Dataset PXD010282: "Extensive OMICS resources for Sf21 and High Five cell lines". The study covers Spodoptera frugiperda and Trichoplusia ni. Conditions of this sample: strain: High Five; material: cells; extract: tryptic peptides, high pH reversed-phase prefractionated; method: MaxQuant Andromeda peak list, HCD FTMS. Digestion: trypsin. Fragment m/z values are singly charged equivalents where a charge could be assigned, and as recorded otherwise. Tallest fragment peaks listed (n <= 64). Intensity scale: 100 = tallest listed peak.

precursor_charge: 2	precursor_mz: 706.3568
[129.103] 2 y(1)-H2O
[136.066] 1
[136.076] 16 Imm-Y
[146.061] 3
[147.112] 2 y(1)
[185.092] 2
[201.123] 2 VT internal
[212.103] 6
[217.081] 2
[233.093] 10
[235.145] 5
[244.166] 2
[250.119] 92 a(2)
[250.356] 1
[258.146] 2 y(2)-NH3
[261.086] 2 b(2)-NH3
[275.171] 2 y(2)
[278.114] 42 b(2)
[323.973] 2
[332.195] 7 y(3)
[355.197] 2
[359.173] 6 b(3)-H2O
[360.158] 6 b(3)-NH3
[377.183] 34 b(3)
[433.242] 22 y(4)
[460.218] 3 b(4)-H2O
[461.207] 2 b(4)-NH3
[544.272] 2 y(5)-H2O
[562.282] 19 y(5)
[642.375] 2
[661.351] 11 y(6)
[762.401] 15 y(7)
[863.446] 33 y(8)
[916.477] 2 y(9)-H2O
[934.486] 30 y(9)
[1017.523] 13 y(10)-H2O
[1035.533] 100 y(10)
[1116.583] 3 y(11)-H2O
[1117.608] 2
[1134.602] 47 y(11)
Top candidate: NYVTATTVETGQK
Match confidence: confident, 99%
Molecular formula: C60H98N16O23
Calculated monoisotopic mass: 1410.6991 Da
Mass error: -0.0 ppm
Matched intensity: 93%
Backbone bonds with an ion: 11 of 12
Order not fixed by the main ion series: N1-Y2